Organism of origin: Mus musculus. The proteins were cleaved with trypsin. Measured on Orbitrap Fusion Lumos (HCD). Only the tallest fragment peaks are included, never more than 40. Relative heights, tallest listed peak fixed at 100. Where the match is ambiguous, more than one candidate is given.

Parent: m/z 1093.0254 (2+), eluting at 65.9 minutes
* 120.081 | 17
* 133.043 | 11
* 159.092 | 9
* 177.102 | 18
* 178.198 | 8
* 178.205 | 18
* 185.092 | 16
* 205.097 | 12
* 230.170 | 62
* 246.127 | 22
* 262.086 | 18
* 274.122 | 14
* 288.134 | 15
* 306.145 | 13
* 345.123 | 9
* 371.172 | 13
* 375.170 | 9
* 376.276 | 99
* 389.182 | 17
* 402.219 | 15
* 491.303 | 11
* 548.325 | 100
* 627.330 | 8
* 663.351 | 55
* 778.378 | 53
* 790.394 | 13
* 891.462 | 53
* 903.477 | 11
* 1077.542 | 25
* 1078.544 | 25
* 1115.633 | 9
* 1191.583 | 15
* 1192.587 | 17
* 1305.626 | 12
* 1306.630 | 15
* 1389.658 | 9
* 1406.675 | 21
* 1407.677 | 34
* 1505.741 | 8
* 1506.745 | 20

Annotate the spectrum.
immonium F at 120.081; immonium C(cam) at 133.043; immonium W at 159.092; a2 at 177.102; b2 at 205.097; tag ion at 230.170; internal C(+57.02)I-28 at 246.127; internal TC(+57.02) at 262.086; internal C(+57.02)I at 274.122; b3-18 at 288.134; b3 at 306.145; internal TC(+57.02)I at 375.170; y1 at 376.276; b4-18 at 389.182; y2 at 491.303; y3 at 548.325; y4 at 663.351; y5 at 778.378; y6 at 891.462; y7 at 1077.542; y7 iso1 at 1078.544; y8 at 1191.583; y8 iso1 at 1192.587; y9 at 1305.626; y9 iso1 at 1306.630; b12-18 at 1389.658; y10 at 1406.675; b12 at 1407.677; y11 at 1505.741

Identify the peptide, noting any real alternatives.
GFTTC(+57.02)IVTNNWLDDGDK(+229.16) [99%]

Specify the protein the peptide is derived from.
Bifunctional epoxide hydrolase 2 (Ephx2, P34914), residues 116 to 132.

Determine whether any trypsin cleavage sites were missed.
Missed cleavages: none.